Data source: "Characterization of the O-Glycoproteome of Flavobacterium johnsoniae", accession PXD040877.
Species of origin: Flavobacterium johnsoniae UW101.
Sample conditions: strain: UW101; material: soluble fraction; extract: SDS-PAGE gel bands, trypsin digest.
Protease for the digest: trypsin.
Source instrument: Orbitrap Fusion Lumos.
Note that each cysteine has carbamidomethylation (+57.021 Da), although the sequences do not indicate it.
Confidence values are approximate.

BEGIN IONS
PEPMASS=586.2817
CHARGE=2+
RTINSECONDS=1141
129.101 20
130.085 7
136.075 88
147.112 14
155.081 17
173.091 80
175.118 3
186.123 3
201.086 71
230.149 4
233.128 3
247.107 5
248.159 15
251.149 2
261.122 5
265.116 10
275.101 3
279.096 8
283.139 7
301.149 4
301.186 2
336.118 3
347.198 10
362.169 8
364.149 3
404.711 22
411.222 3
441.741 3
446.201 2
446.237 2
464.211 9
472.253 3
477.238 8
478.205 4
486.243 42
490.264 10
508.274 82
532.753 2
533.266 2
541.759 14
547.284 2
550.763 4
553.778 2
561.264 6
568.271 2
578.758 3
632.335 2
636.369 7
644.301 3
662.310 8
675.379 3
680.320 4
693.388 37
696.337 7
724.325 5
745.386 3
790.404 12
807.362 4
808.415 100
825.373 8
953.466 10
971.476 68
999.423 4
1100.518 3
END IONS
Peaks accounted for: 147.11 -> y1 +K; 248.16 -> y2 +T; 411.22 -> y3 +Y; 508.27 -> y4 +P; 636.37 -> y5 +K; 693.39 -> y6 +G; 347.20 -> y6^2; 808.42 -> y7 +N[Deamidated]; 404.71 -> y7^2; 971.48 -> y8 +Y; 486.24 -> y8^2; 1100.52 -> y9 +E; 550.76 -> y9^2; 201.09 -> b2 +AE; 364.15 -> b3 +Y; 129.10 -> y1-18; 130.09 -> y1-17; 230.15 -> y2-18; 490.26 -> y4-18; 675.38 -> y6-18; 790.40 -> y7-18; 953.47 -> y8-18; 477.24 -> y8-18^2; 541.76 -> y9-18^2; 173.09 -> a2; 186.12 -> int GK; 233.13 -> int PY-28; 247.11 -> int YT-18; 261.12 -> int PY; 265.12 -> int YT; 279.10 -> int YN[Deamidated]; 301.15 -> int N[Deamidated]GK; 336.12 -> int YN[Deamidated]G; 362.17 -> int PYT; 446.24 -> int GKPY; 464.21 -> int YN[Deamidated]GK; 136.08 -> imm(Y)
Peptide: AEYN[Deamidated]GKPYTK
How sure: 99%
Elemental formula: C53H78N12O18
Precursor mass error: -5.8 ppm
Intensity explained: 88%
Bond coverage: 9 of 9
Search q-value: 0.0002
From protein: Glycoside hydrolase family 2 (Fjoh_2714, A5FGD3)
Location: 709-718